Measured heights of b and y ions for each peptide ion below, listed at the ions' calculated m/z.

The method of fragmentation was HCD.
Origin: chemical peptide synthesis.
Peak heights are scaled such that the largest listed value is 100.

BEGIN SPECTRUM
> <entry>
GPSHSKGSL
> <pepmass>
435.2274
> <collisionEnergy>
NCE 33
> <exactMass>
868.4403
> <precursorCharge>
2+
|| m/z (Th) || int || label ||
|| 491.282 || 100 || y(5) ||
|| 715.373 || 95 || y(7) ||
|| 155.081 || 91 || b(2) ||
|| 110.071 || 78 || immonium H ||
|| 628.341 || 70 || y(6) ||
|| 379.172 || 68 || b(4) ||
|| 132.102 || 65 || y(1) ||
|| 406.717 || 61 || y(8) 2+ ||
|| 219.134 || 48 || y(2) ||
|| 314.674 || 42 || y(6) 2+ ||
|| 404.250 || 38 || y(4) ||
|| 369.680 || 34 || b(8) 2+ ||
|| 358.190 || 31 || y(7) 2+ ||
|| 242.114 || 19 || b(3) ||
END SPECTRUM

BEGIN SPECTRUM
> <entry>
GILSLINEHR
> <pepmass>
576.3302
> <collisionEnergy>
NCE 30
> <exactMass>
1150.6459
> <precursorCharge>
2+
|| m/z (Th) || int || label ||
|| 868.464 || 100 || y(7) ||
|| 668.347 || 84 || y(5) ||
|| 555.263 || 55 || y(4) ||
|| 491.277 || 54 || y(8) 2+ ||
|| 981.548 || 50 || y(8) ||
|| 781.432 || 45 || y(6) ||
|| 171.113 || 40 || b(2) ||
|| 434.735 || 35 || y(7) 2+ ||
|| 175.119 || 20 || y(1) ||
|| 284.197 || 20 || b(3) ||
|| 312.178 || 19 || y(2) ||
|| 371.229 || 19 || b(4) ||
|| 391.219 || 15 || y(6) 2+ ||
|| 441.220 || 7 || y(3) ||
|| 334.677 || 6 || y(5) 2+ ||
|| 484.313 || 4 || b(5) ||
|| 547.819 || 4 || y(9) 2+ ||
END SPECTRUM

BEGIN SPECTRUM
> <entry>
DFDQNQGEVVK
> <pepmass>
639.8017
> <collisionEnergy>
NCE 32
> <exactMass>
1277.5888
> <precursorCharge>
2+
|| m/z (Th) || int || label ||
|| 773.415 || 100 || y(7) ||
|| 1016.501 || 95 || y(9) ||
|| 263.103 || 81 || b(2) ||
|| 531.314 || 77 || y(5) ||
|| 147.113 || 63 || y(1) ||
|| 246.181 || 51 || y(2) ||
|| 659.372 || 37 || y(6) ||
|| 345.250 || 36 || y(3) ||
|| 378.130 || 34 || b(3) ||
|| 901.474 || 32 || y(8) ||
|| 474.292 || 12 || y(4) ||
|| 620.231 || 9 || b(5) ||
|| 451.241 || 7 || y(8) 2+ ||
|| 748.290 || 5 || b(6) ||
|| 506.188 || 4 || b(4) ||
|| 508.754 || 3 || y(9) 2+ ||
|| 582.288 || 3 || y(10) 2+ ||
|| 805.311 || 2 || b(7) ||
|| 934.354 || 2 || b(8) ||
|| 1033.422 || 1 || b(9) ||
END SPECTRUM

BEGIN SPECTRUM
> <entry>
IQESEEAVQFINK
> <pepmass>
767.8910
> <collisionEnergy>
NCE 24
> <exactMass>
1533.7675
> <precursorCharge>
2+
|| m/z (Th) || int || label ||
|| 1293.632 || 100 || y(11) ||
|| 242.150 || 90 || b(2) ||
|| 1164.589 || 48 || y(10) ||
|| 649.367 || 38 || y(5) ||
|| 261.156 || 33 || y(2) ||
|| 948.515 || 33 || y(8) ||
|| 371.193 || 30 || b(3) ||
|| 521.308 || 30 || y(4) ||
|| 819.472 || 26 || y(7) ||
|| 748.435 || 24 || y(6) ||
|| 711.349 || 21 || y(12) 2+ ||
|| 1077.557 || 17 || y(9) ||
|| 374.240 || 16 || y(3) ||
|| 886.415 || 13 || b(8) ||
|| 787.347 || 9 || b(7) ||
|| 1014.474 || 8 || b(9) ||
|| 1161.542 || 8 || b(10) ||
|| 458.225 || 7 || b(4) ||
|| 587.267 || 7 || b(5) ||
|| 716.310 || 7 || b(6) ||
|| 147.113 || 6 || y(1) ||
|| 1274.626 || 5 || b(11) ||
|| 1421.691 || 1 || y(12) ||
END SPECTRUM

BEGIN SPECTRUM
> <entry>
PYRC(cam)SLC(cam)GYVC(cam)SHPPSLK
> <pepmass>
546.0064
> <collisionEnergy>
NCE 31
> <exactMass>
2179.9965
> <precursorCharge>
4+
|| m/z (Th) || int || label ||
|| 541.334 || 100 || y(5) ||
|| 777.371 || 27 || b(6) ||
|| 622.808 || 25 || y(11) 2+ ||
|| 147.113 || 23 || y(1) ||
|| 332.647 || 22 || b(5) 2+ ||
|| 664.287 || 22 || b(5) ||
|| 702.824 || 22 || y(12) 2+ ||
|| 925.456 || 21 || y(8) ||
|| 695.322 || 19 || y(17) 3+ ||
|| 512.766 || 18 || y(9) 2+ ||
|| 444.282 || 16 || y(4) ||
|| 463.232 || 14 || y(8) 2+ ||
|| 469.205 || 12 || b(7) 2+ ||
|| 389.189 || 11 || b(6) 2+ ||
|| 765.425 || 11 || y(7) ||
|| 1024.524 || 11 || y(9) ||
|| 579.247 || 10 || b(9) 2+ ||
|| 271.171 || 8 || y(5) 2+ ||
|| 594.298 || 8 || y(10) 2+ ||
|| 678.393 || 7 || y(6) ||
|| 994.423 || 7 || b(8) ||
|| 497.715 || 6 || b(8) 2+ ||
|| 640.967 || 6 || y(16) 3+ ||
|| 961.411 || 6 || b(16) 2+ ||
|| 417.224 || 5 || b(3) ||
|| 468.885 || 5 || y(12) 3+ ||
|| 1157.487 || 5 || b(9) ||
|| 260.197 || 4 || y(2) ||
|| 289.131 || 4 || b(4) 2+ ||
|| 339.700 || 4 || y(6) 2+ ||
|| 347.229 || 4 || y(3) ||
|| 577.255 || 4 || b(4) ||
|| 759.366 || 4 || y(13) 2+ ||
|| 820.842 || 4 || b(13) 2+ ||
|| 383.216 || 3 || y(7) 2+ ||
|| 628.781 || 3 || b(10) 2+ ||
|| 261.123 || 2 || b(2) ||
|| 708.797 || 2 || b(11) 2+ ||
|| 937.402 || 2 || b(7) ||
|| 547.564 || 1 || b(13) 3+ ||
|| 1244.609 || 1 || y(11) ||
END SPECTRUM

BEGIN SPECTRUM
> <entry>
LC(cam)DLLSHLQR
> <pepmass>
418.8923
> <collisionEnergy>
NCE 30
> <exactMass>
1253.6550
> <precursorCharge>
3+
|| m/z (Th) || int || label ||
|| 640.353 || 100 || y(5) ||
|| 571.293 || 71 || y(9) 2+ ||
|| 753.437 || 52 || y(6) ||
|| 389.149 || 48 || b(3) ||
|| 491.277 || 44 || y(8) 2+ ||
|| 553.320 || 33 || y(4) ||
|| 416.262 || 27 || y(3) ||
|| 377.222 || 26 || y(6) 2+ ||
|| 433.764 || 21 || y(7) 2+ ||
|| 320.680 || 20 || y(5) 2+ ||
|| 277.164 || 18 || y(4) 2+ ||
|| 866.521 || 17 || y(7) ||
|| 303.178 || 16 || y(2) ||
|| 175.119 || 12 || y(1) ||
|| 274.122 || 11 || b(2) ||
|| 502.233 || 5 || b(4) ||
|| 981.548 || 5 || y(8) ||
|| 839.408 || 2 || b(7) ||
END SPECTRUM